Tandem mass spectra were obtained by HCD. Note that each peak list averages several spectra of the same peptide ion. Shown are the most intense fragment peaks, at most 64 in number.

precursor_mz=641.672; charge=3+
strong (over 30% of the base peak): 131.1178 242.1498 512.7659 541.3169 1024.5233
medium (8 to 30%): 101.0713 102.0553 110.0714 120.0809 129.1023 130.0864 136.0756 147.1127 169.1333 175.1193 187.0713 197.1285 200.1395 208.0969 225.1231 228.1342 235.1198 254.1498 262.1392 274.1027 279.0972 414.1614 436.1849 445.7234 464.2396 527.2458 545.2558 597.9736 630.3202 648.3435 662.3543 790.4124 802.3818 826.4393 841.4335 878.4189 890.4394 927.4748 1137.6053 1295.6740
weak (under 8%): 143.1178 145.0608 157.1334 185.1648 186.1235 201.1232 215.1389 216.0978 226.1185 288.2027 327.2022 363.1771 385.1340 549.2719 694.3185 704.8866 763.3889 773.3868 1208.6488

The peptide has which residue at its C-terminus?
Lysine (K)

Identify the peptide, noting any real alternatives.
IQSGELSAIPHQLIM(carb)DK
How sure: 99%

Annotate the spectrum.
y8 1024.5233, b2 242.1498, y8(2+) 512.7659, y1-18 129.1023, b2-17 225.1231, int(SGE) 274.1027, y1 147.1127, y3 436.1849, int(GE) 187.0713, y15(2+) 841.4335, Imm-H 110.0714, y1-17 130.0864, y5 662.3543, y6 790.4124, int(PH) 235.1198, y11(2+) 648.3435, y11 1295.6740, y7 927.4748, Imm-E 102.0553, Imm-Q 101.0713, y7(2+) 464.2396, y2 262.1392, y9 1137.6053, int(SG) 145.0608, int(PHQ) 363.1771, y10 1208.6488, y12(2+) 704.8866, y4 549.2719, int(PHQLIM(carb)) 763.3889, int(QS) 216.0978, int(LS) 201.1232, y6-17 773.3868